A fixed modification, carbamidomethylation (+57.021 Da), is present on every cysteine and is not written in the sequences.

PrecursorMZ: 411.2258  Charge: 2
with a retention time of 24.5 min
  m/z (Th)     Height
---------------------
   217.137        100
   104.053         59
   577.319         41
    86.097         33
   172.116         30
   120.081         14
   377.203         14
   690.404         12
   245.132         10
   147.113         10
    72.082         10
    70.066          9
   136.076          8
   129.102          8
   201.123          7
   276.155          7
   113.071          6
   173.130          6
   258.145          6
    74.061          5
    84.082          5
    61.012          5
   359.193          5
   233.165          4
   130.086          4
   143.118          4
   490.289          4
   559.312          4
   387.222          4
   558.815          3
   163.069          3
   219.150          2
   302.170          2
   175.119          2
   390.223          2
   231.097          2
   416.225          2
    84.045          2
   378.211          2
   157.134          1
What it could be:
1. MLSLTEK [99%]
Modified residues: none
Molecular formula: C35H64N8O12S
Precursor mass error: +0.7 ppm
Intensity explained: 76%
Backbone bonds with an ion: 6 of 6
Neutral mass: 820.437 Da
Residues whose order the peaks leave open: none
Interpreted peaks: immonium T (74.061) | immonium E-H2O (84.045) | immonium K-NH3 (84.082) | immonium L/I (86.097) | immonium M (104.053) | y1-H2O (129.102) | y1-NH3 (130.086) | y1 (147.113) | int. LS-CO (173.130) | int. LS (201.123) | a2 (217.137) | int. TE (231.097) | b2 (245.132) | y2-H2O (258.145) | y2 (276.155) | int. SLT (302.170) | y3-H2O (359.193) | y3 (377.203) | y4 (490.289) | y5-H2O (559.312) | y5 (577.319) | y6 (690.404)

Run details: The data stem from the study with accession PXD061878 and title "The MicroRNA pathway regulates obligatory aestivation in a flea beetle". The biological material was derived from Psylliodes chrysocephalus. Recorded for this sample: material: whole body, adult females (pool of 4). The digestion used trypsin. The fragmentation method was HCD, and the measurements were made on Q Exactive.